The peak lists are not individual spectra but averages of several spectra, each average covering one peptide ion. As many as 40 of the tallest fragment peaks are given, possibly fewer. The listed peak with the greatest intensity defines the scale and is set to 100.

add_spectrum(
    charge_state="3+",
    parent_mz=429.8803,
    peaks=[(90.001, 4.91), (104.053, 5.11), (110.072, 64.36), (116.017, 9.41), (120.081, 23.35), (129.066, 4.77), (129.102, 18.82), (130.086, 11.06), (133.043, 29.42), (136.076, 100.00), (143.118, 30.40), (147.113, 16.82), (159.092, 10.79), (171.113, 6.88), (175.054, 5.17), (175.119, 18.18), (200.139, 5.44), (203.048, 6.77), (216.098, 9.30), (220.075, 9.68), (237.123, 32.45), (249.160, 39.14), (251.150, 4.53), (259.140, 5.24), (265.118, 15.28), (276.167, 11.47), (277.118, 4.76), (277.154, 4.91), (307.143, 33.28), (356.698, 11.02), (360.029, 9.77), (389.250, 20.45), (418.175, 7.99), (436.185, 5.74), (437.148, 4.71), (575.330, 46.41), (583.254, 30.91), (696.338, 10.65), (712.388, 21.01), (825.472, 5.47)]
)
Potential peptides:
1. C[Carbamidomethyl]STNLHWITR | 99%
Mods: carbamidomethylation on C1
Chemical formula: C55H86N18O16S
Backbone bonds with an ion: 6 of 9
Protein: Putative glutamine amidotransferase YafJ (yafJ, Q47147)
Organism: Escherichia coli
Stretches of unproven order: C1-N4
Explained peaks: imm(H) 110.072 | a1 133.043 | imm(W) 159.092 | y1 175.119 | a2 220.075 | y2-NH3 259.140 | y2 276.167 | y5++ 356.698 | y3 389.250 | y4 575.330 | y5 712.388 | y6 825.472

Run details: Origin (species): Escherichia coli. Fragmentation was done with HCD.